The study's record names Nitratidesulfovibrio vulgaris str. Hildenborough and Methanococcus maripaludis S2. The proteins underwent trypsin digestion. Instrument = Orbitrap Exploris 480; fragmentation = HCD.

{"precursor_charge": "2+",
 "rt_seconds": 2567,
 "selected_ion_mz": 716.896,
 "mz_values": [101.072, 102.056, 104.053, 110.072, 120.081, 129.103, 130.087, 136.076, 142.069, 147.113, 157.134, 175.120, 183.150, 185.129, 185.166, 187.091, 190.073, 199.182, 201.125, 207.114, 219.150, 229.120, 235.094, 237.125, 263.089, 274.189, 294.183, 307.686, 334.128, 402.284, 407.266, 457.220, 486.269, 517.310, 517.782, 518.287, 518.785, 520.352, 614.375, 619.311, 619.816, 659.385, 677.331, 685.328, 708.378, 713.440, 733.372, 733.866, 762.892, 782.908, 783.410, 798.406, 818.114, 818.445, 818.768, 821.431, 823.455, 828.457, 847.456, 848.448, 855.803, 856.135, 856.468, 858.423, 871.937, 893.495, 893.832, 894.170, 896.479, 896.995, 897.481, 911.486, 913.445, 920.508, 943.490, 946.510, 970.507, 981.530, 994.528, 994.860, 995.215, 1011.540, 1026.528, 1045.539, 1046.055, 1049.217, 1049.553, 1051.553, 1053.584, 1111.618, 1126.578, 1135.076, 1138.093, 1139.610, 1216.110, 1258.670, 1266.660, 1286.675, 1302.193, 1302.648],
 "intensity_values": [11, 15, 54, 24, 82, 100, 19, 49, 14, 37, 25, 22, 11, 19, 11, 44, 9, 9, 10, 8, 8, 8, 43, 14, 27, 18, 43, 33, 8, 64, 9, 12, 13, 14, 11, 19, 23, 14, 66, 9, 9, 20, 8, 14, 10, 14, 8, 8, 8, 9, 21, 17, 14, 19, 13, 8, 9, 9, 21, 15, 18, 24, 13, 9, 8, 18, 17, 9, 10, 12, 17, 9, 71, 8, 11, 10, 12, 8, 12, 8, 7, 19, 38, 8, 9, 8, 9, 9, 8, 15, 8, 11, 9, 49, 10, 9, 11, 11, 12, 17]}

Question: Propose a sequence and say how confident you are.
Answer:
* DRLNDAIDLLFK - confident, 98%

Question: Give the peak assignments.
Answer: imm. F = 120.08, y1-H2O = 129.10, y1-NH3 = 130.09, y1 = 147.11, y2 = 294.18, y3 = 407.27, b8++ = 457.22, y4 = 520.35, y11++ = 659.39, b6 = 685.33, precursor-NH3++ = 708.38, b7 = 798.41, b8 = 913.45, b9 = 1026.53, a10 = 1111.62, b10 = 1139.61, b11 = 1286.68

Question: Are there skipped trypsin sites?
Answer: 1 found, after R2.

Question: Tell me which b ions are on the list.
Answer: b6, b7, b8, b9, b10 and b11.

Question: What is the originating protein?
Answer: Solute-binding protein family 3/N-terminal domain-containing protein (DVU_2662, Q728E1, Nitratidesulfovibrio vulgaris), residues 229 to 240.

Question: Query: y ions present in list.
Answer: y1, y2, y3, y4 and y11.